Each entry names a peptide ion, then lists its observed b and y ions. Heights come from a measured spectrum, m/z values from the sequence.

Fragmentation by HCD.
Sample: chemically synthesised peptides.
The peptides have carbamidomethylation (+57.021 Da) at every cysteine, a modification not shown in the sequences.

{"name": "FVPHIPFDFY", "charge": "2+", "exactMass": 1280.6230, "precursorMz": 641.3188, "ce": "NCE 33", "data": [[182.081, 999, "y1"], [247.144, 309, "b2"], [329.150, 616, "y2"], [344.197, 10, "b3"], [346.200, 7, "b6²⁺"], [444.177, 31, "y3"], [477.248, 15, "b8²⁺"], [481.256, 380, "b4"], [591.245, 12, "y4"], [594.340, 829, "b5"], [688.298, 608, "y5"], [691.393, 40, "b6"], [801.382, 111, "y6"], [838.461, 47, "b7"], [938.441, 19, "y7"], [953.488, 382, "b8"], [1035.493, 376, "y8"], [1100.556, 137, "b9"], [1134.562, 10, "y9"]]}

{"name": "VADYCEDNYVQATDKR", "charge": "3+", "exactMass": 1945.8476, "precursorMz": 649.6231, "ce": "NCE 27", "data": [[171.113, 266, "b2"], [175.119, 26, "y1"], [286.140, 197, "b3"], [303.214, 154, "y2"], [359.696, 15, "y6²⁺"], [418.241, 16, "y3"], [449.203, 19, "b4"], [519.289, 39, "y4"], [547.783, 42, "y9²⁺"], [590.326, 111, "y5"], [605.297, 74, "y10²⁺"], [669.818, 149, "y11²⁺"], [718.384, 178, "y6"], [749.833, 507, "y12²⁺"], [817.453, 92, "y7"], [831.365, 340, "y13²⁺"], [888.878, 999, "y14²⁺"], [924.397, 504, "y15²⁺"], [967.346, 25, "b8"], [980.516, 33, "y8"], [1094.559, 48, "y9"], [1130.410, 33, "b9"], [1209.586, 32, "y10"], [1338.628, 20, "y11"]]}

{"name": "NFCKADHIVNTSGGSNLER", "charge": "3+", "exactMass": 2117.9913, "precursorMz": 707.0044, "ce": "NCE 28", "data": [[175.119, 66, "y1"], [262.119, 222, "b2"], [304.162, 16, "y2"], [417.246, 18, "y3"], [422.149, 122, "b3"], [437.187, 729, "b7²⁺"], [460.725, 18, "y9²⁺"], [493.729, 659, "b8²⁺"], [517.747, 15, "y10²⁺"], [531.289, 15, "y4"], [543.263, 476, "b9²⁺"], [550.244, 12, "b4"], [567.281, 33, "y11²⁺"], [600.285, 380, "b10²⁺"], [618.321, 59, "y5"], [621.281, 17, "b5"], [623.823, 21, "y12²⁺"], [650.809, 190, "b11²⁺"], [675.342, 181, "y6"], [692.352, 61, "y13²⁺"], [694.325, 81, "b12²⁺"], [722.836, 47, "b13²⁺"], [732.363, 683, "y7"], [736.308, 67, "b6"], [749.866, 13, "y14²⁺"], [785.384, 105, "y15²⁺"], [819.396, 777, "y8"], [849.432, 167, "y16²⁺"], [873.367, 464, "b7"], [908.426, 14, "b17²⁺"], [920.443, 589, "y9"], [929.447, 371, "y17²⁺"], [986.451, 164, "b8"], [1034.486, 999, "y10"], [1085.520, 88, "b9"], [1133.555, 563, "y11"], [1199.563, 16, "b10"], [1246.639, 38, "y12"]]}